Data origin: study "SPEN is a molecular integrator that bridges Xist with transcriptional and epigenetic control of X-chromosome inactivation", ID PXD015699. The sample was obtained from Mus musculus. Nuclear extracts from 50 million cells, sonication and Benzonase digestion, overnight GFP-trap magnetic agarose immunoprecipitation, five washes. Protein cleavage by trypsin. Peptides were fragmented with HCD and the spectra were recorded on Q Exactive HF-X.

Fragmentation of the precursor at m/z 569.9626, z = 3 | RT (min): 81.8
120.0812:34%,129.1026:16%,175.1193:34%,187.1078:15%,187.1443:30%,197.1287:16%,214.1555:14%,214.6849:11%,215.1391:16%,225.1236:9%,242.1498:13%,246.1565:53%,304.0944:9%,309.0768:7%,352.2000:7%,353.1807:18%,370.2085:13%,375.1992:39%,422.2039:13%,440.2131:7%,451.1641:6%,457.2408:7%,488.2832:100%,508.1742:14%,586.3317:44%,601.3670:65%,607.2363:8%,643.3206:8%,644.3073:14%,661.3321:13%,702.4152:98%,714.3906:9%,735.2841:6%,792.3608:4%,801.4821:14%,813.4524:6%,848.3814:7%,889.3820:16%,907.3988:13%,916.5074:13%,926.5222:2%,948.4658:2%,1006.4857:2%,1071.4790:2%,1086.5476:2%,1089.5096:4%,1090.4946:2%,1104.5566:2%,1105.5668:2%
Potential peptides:
1. QLQSFGMDVTLLEAR (prob. 99%)
Calculated mass: 1706.8662 Da
Source protein: Lysine-specific histone demethylase 1A (Kdm1a, Q6ZQ88)
Species: Mus musculus
Measured neutral mass: 1706.866 Da
Order not fixed by the main ion series: Q1-L2, F5-G6
What each peak is:
120.0812 → imm F
175.1193 → y1
187.1443 → TL-28 internal
197.1287 → TL-18 internal
214.1555 → a2
215.1391 → TL internal
225.1236 → b2-17
242.1498 → b2
246.1565 → y2
304.0944 → GMD internal
352.2000 → b3-18
353.1807 → b3-17
370.2085 → b3
375.1992 → y3
440.2131 → b4-17
451.1641 → FGMD internal
457.2408 → b4
488.2832 → y4
601.3670 → y5
643.3206 → b6-18
644.3073 → b6-17
661.3321 → b6
702.4152 → y6
801.4821 → y7
889.3820 → b8-18
907.3988 → b8
916.5074 → y8
1089.5096 → b10-18
1090.4946 → b10-17